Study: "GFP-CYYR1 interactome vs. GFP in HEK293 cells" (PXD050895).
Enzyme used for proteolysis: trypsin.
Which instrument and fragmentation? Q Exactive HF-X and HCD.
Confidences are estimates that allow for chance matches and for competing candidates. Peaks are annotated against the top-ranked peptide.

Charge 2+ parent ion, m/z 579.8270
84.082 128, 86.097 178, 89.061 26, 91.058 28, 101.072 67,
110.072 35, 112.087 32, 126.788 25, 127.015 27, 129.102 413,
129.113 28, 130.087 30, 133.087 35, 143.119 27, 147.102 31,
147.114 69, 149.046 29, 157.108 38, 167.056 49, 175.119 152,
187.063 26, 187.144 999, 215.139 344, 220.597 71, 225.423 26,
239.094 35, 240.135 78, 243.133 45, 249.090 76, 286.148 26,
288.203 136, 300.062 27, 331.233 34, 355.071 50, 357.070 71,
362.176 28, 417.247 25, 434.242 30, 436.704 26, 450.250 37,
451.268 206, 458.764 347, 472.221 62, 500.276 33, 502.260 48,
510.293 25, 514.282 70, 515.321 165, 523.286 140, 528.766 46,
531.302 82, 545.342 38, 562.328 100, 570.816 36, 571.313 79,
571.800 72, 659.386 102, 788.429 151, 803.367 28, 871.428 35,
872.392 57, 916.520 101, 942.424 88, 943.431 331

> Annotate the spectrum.
84.082 -> immonium K-NH3; 86.097 -> immonium L/I; 112.087 -> immonium R-NH3; 129.113 -> immonium R; 157.108 -> y1-H2O; 175.119 -> y1; 215.139 -> a2; 243.133 -> b2; 288.203 -> y2; 417.247 -> y3; 450.250 -> y7-NH3++; 458.764 -> y7++; 500.276 -> b4; 514.282 -> y8-H2O++; 523.286 -> y8++; 545.342 -> y4; 570.816 -> p-H2O++; 571.313 -> p-NH3++; 659.386 -> y5; 788.429 -> y6; 916.520 -> y7

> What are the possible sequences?
LEKENKELR (0.99)

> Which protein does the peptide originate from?
Dynamin-like GTPase OPA1, mitochondrial (OPA1, O60313), residues 236 to 244.